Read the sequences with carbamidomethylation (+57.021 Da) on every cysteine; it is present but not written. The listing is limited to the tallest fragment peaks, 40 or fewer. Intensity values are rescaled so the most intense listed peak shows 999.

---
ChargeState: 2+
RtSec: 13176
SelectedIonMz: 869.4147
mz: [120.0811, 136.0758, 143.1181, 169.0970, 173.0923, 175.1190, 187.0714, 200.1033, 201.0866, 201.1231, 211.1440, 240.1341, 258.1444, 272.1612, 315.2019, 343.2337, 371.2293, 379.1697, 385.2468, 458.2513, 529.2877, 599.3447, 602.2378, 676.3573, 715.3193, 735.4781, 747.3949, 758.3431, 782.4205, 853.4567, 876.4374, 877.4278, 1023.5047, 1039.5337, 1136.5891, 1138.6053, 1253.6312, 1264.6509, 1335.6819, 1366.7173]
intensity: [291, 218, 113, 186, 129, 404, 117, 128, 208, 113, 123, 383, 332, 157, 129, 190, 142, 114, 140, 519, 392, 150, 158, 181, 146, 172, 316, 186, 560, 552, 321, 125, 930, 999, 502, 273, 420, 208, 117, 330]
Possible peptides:
1) AESDAQIFEAFAPWR [confident]
Monoisotopic mass: 1736.8158 Da | Precursor error: -0.6 ppm | Share of listed intensity explained: 47% | Neutral mass: 1736.815 Da
Peak annotations: 120.0811 imm(F); 169.0970 internal AP; 173.0923 a2; 175.1190 y1; 187.0714 internal DA; 200.1033 internal AQ; 201.0866 b2; 458.2513 y3; 529.2877 y4; 602.2378 b6; 676.3573 y5; 715.3193 b7; 747.3949 y6; 876.4374 y7; 1023.5047 y8; 1136.5891 y9; 1264.6509 y10; 1335.6819 y11

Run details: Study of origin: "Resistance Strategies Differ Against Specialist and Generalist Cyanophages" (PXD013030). Conditions of this sample: organism: Synechococcus; treatment: cyanophage infection. Digestion of the proteins employed trypsin. MS2 spectra: HCD, acquired on Q Exactive.